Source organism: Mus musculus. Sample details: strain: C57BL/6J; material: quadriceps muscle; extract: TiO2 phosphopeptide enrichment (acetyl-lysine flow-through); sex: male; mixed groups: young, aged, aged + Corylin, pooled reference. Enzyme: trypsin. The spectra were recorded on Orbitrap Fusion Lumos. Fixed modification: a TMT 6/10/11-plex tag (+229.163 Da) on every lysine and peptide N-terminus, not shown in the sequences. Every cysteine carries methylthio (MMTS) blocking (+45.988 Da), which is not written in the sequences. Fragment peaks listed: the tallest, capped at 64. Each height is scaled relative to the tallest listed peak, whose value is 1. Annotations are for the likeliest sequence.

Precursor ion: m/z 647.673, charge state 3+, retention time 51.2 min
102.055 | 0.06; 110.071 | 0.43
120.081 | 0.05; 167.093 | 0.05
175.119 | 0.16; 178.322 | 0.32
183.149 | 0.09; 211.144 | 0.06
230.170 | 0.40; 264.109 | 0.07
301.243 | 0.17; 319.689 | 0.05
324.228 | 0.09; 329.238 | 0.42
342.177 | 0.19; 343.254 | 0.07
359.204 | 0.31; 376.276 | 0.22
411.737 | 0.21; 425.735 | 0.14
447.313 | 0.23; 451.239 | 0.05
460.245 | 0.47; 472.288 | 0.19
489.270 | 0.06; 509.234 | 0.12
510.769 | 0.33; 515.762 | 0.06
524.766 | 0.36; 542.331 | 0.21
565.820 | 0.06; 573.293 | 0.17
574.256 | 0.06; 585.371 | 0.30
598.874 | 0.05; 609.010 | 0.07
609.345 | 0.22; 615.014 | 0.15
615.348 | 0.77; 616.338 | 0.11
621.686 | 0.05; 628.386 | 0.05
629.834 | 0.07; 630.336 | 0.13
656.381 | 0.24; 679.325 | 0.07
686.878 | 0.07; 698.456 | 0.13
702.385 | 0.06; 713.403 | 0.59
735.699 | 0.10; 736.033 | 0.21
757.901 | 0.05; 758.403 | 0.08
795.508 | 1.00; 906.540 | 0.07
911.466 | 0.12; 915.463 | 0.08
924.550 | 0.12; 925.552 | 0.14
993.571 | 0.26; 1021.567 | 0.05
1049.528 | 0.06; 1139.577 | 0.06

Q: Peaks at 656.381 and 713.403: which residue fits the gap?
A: For a gap of 57.022, the match is glycine (G), with residue mass 57.021.

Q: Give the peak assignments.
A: 175.119 y1; 359.204 y3; 472.288 y4; 585.371 y5; 698.456 y6; 795.508 y7; 924.550 y8; 329.238 b1; 656.381 b4; 713.403 b5; 425.735 b6²⁺; 509.234 b7²⁺; 342.177 y3-NH3; 906.540 y8-H2O; 993.571 y9-H3PO4; 565.820 y10-H3PO4²⁺; 757.901 y14-H3PO4²⁺; 460.245 b7-H3PO4²⁺; 524.766 b8-H3PO4²⁺; 573.293 b9-H3PO4²⁺; 629.834 b10-H3PO4²⁺; 301.243 a1; 628.386 a4; 615.014 parent-H3PO4³⁺; 183.149 internal-PI-CO; 211.144 internal-PI; 324.228 internal-PIL; 102.055 imm E; 110.071 imm H; 230.170 intact tag; 758.403 y14-H3PO4²⁺ isotope; 925.552 y8 isotope

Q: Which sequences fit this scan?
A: VPTEGHS[+79.9663]EPILLPSR (confidence 99%)

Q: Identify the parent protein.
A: Forkhead box protein O4 (Foxo4, Q9WVH3), residues 58 to 72.

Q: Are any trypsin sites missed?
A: There are none.

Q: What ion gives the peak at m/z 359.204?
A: The peak at m/z 359.204 is the ion y3, which here means the last 3 residues (PSR), charge 1+.

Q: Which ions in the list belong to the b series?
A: b1, b4, b5, b6 and b7.